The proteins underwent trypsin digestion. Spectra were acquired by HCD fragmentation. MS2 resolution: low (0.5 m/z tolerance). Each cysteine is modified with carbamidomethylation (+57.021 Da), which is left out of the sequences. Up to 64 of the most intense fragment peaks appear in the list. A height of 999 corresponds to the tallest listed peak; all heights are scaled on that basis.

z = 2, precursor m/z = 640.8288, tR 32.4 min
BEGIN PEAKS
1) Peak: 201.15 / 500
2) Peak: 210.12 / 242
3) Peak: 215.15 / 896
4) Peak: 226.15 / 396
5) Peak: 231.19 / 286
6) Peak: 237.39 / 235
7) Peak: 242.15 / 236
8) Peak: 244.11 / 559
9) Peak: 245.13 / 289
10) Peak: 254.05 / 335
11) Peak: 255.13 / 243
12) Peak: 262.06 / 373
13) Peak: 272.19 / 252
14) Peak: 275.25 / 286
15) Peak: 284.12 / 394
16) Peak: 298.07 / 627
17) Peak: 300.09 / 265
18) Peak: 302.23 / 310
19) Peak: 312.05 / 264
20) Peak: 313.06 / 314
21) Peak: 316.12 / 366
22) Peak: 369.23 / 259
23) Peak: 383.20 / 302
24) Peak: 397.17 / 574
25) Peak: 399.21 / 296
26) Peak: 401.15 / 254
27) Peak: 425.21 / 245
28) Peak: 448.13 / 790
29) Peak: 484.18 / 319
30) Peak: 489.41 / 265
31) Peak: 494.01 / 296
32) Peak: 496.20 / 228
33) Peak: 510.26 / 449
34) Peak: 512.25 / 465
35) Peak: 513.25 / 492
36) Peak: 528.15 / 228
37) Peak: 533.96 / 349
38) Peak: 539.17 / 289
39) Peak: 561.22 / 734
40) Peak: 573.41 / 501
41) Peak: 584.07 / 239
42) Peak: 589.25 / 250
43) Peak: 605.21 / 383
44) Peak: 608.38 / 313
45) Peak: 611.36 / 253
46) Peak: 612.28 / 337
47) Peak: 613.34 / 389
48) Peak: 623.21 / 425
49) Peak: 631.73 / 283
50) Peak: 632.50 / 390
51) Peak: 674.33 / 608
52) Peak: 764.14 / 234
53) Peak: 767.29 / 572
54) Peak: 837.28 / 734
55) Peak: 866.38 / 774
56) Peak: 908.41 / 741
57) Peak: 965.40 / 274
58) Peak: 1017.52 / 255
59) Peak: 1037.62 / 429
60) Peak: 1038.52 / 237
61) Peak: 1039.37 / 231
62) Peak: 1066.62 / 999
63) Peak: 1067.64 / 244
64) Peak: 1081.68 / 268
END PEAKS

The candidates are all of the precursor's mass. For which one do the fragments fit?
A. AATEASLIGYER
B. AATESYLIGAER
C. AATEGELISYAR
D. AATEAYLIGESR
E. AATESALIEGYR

D - AATEAYLIGESR. Per candidate, the matched b and y ions number 5 for A, 5 for B, 5 for C, 9 for D and 4 for E.

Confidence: confident, 99%
Assignments: 448.13 = y4 | 908.41 = y8 | 561.22 = y5 | 837.28 = y7 | 674.33 = y6 | 244.11 = b3 | 1037.62 = y9 | 605.21 = y11(2+) | 262.06 = y2 | 631.73 = prec-H2O(2+) | 589.25 = b6-H2O | 1038.52 = y9+i